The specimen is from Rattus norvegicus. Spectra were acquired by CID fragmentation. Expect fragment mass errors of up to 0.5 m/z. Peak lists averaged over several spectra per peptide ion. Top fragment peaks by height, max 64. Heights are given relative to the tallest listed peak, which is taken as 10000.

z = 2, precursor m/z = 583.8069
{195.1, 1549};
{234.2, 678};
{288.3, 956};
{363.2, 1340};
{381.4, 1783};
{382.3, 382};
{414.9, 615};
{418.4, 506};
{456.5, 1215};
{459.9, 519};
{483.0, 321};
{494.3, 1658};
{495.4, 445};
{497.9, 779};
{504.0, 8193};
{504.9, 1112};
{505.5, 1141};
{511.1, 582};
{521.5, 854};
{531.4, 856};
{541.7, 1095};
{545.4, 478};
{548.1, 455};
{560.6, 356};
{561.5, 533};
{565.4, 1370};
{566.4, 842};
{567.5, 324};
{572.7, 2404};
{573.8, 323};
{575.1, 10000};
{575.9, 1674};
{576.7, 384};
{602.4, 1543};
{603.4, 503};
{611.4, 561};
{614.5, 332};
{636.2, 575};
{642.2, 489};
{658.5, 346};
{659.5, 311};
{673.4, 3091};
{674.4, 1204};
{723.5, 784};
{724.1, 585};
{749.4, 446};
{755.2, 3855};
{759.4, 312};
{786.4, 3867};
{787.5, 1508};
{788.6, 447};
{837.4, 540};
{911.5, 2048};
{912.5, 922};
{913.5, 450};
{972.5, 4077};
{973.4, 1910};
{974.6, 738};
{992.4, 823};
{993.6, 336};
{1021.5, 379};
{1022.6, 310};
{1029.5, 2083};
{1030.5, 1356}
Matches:
1. HGWLAALQDR, 99%
Mods: none
Theoretical neutral mass: 1165.5992 Da
Bonds covered: 8 of 9
Protein: Nurim (Nrm, Q6MG14)
Location: 48-57
Organism: Rattus norvegicus
Residues the ladder does not order: Q8-D9
Peak assignments:
| m/z | ion |
|---|---|
| 195.1 | b2 |
| 363.2 | b3-H2O |
| 381.4 | b3 |
| 382.3 | b3 isotope |
| 418.4 | y3 |
| 494.3 | b4 |
| 495.4 | b4 isotope |
| 531.4 | y4 |
| 565.4 | b5 |
| 575.1 | precursor-H2O^2+ |
| 602.4 | y5 |
| 603.4 | y5 isotope |
| 636.2 | b6 |
| 673.4 | y6 |
| 674.4 | y6 isotope |
| 749.4 | b7 |
| 786.4 | y7 |
| 787.5 | y7 isotope |
| 972.5 | y8 |
| 973.4 | y8 isotope |
| 992.4 | b9 |
| 993.6 | b9 isotope |
| 1029.5 | y9 |
| 1030.5 | y9 isotope |